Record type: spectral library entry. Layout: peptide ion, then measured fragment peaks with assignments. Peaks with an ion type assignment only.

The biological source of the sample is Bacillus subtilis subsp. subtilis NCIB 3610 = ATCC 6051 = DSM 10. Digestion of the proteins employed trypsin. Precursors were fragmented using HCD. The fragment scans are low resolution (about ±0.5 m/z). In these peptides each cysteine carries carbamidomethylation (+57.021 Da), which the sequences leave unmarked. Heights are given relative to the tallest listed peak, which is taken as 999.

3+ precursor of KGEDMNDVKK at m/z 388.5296
Peak: 257.20 / 197 y2-H2O+,
Peak: 272.08 / 250 b5-H2O++,
Peak: 275.20 / 645 y2+,
Peak: 302.08 / 236 y5++,
Peak: 329.18 / 149 b6-H2O++,
Peak: 367.58 / 270 y6++,
Peak: 374.24 / 407 y3+,
Peak: 412.05 / 128 b4-H2O+,
Peak: 413.11 / 739 b4-NH3+,
Peak: 414.05 / 121 b4-NH3+ isotope,
Peak: 430.14 / 999 b4+,
Peak: 431.12 / 189 b4+ isotope,
Peak: 489.26 / 631 y4+,
Peak: 490.17 / 144 y4+ isotope,
Peak: 518.39 / 282 y9++,
Peak: 561.18 / 301 b5+,
Peak: 603.19 / 362 y5+,
Peak: 790.24 / 140 b7+,
Peak: 849.32 / 179 y7+
Confidence: firm

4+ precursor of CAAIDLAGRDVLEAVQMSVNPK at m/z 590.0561
Peak: 204.14 / 170 a2+,
Peak: 232.14 / 251 b2+,
Peak: 244.12 / 510 y2+,
Peak: 303.10 / 547 b3+,
Peak: 341.14 / 267 y3-NH3+,
Peak: 358.26 / 242 y3+,
Peak: 457.21 / 231 y4+,
Peak: 522.31 / 585 b10++,
Peak: 531.18 / 239 b5+,
Peak: 544.19 / 761 y5+,
Peak: 572.10 / 987 b11++ or y16+++,
Peak: 628.33 / 295 b12++,
Peak: 675.24 / 999 y6+,
Peak: 676.30 / 251 y6+ isotope,
Peak: 693.08 / 785 b13++,
Peak: 803.27 / 602 y7+,
Peak: 804.31 / 270 y7+ isotope,
Peak: 1142.45 / 170 b11+
Confidence: firm